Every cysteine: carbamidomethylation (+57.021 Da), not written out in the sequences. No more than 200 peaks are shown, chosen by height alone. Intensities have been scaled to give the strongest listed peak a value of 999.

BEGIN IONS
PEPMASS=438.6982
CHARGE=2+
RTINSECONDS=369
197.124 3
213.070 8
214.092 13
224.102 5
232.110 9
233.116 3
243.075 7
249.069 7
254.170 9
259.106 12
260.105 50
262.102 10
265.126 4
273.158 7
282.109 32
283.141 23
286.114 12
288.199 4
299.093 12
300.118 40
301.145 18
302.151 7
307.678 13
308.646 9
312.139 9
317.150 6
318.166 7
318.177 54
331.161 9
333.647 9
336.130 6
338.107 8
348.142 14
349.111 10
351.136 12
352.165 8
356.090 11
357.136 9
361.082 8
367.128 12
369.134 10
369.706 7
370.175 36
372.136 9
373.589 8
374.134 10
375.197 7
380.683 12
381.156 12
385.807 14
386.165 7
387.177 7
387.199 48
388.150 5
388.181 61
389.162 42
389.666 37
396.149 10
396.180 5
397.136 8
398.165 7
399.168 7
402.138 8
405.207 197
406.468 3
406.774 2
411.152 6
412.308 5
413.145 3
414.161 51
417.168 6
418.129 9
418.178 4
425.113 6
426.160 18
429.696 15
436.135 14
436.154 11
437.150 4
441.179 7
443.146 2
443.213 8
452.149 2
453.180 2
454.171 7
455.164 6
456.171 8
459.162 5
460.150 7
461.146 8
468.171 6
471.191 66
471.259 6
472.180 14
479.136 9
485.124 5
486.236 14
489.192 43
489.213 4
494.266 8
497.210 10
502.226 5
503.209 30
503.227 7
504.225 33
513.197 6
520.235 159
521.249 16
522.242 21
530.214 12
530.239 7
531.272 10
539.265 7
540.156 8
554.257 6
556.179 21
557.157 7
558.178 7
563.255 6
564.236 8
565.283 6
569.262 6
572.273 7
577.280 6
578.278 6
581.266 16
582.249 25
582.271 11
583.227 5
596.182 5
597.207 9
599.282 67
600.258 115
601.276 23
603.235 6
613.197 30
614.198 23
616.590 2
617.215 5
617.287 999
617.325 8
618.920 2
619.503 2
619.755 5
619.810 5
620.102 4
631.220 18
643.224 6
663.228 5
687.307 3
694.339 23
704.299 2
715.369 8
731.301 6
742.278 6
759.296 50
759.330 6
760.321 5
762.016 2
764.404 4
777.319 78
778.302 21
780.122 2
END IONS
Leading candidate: VCPDSNGK
P(correct): 0.99
Modifications: only the fixed ones; Elemental formula: C34H57N11O14S; Calculated mass: 875.3807 Da; Precursor error: +1.3 ppm; Explained intensity: 60%; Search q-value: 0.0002; Protein match: 17 kDa surface antigen (CCNA_01386, A0A0H3C987); Observed mass: 875.382 Da
Fragment ions: 318.177 y3; 405.207 y4; 520.235 y5; 617.287 y6; 777.319 y7; 389.162 y7^2+; 260.105 b2; 472.180 b4; 387.199 y4-18; 388.181 y4-17; 502.226 y5-18; 503.209 y5-17; 599.282 y6-18; 600.258 y6-17; 454.171 b4-18; 232.110 a2; 429.696 prec-18^2+; 282.109 internal-PDS-18; 300.118 internal-PDS; 414.161 internal-PDSN; 460.150 internal-CPDS; 233.116 a2 isotope; 389.666 y7^2+ isotope

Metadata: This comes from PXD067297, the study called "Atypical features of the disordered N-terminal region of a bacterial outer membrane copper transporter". Sample: Caulobacter vibrioides NA1000. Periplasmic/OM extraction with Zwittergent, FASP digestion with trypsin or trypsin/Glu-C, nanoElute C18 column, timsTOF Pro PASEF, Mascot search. Sample details: strain: NA1000; medium: PYE. For digestion, trypsin was used. Mass spectrometer: timsTOF Pro.